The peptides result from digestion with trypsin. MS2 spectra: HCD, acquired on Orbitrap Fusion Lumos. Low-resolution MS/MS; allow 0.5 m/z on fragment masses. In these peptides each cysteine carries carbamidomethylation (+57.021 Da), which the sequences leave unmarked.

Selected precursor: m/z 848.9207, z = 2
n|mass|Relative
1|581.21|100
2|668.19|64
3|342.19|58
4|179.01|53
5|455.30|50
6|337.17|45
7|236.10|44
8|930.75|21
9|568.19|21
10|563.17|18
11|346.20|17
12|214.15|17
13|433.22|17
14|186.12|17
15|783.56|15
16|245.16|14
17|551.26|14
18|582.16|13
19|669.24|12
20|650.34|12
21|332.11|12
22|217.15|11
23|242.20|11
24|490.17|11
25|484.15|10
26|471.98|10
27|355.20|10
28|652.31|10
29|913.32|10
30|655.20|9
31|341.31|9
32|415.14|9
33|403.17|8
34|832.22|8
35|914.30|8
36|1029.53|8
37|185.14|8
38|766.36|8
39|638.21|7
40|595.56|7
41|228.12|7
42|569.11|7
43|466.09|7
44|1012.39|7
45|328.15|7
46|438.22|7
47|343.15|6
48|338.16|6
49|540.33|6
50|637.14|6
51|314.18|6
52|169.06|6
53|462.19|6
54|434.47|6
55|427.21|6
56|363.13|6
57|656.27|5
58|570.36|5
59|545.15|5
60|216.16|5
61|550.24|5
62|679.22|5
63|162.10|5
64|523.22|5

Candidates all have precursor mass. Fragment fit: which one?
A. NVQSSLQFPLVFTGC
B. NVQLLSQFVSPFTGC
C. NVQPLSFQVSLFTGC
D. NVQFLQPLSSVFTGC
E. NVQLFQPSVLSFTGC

B. Per candidate, the matched b and y ions number 6 for A, 15 for B, 8 for C, 6 for D and 9 for E.

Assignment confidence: almost certain
Explained peaks: 179.01 is y1 +C, 236.10 is y2 +G, 337.17 is y3 +T, 484.15 is y4 +F, 581.21 is y5 +P, 668.19 is y6 +S, 214.15 is b2 +NV, 342.19 is b3 +Q, 455.30 is b4 +L, 568.19 is b5 +L, 655.20 is b6 +S, 783.56 is b7 +Q, 930.75 is b8 +F, 1029.53 is b9 +V, 563.17 is y5-H2O, 650.34 is y6-H2O, 438.22 is b4-NH3, 550.24 is b5-H2O, 551.26 is b5-NH3, 766.36 is b7-NH3, 186.12 is a2, 314.18 is a3, 427.21 is a4, 540.33 is a5, 569.11 is b5 isotope, 582.16 is y5 isotope, 669.24 is y6 isotope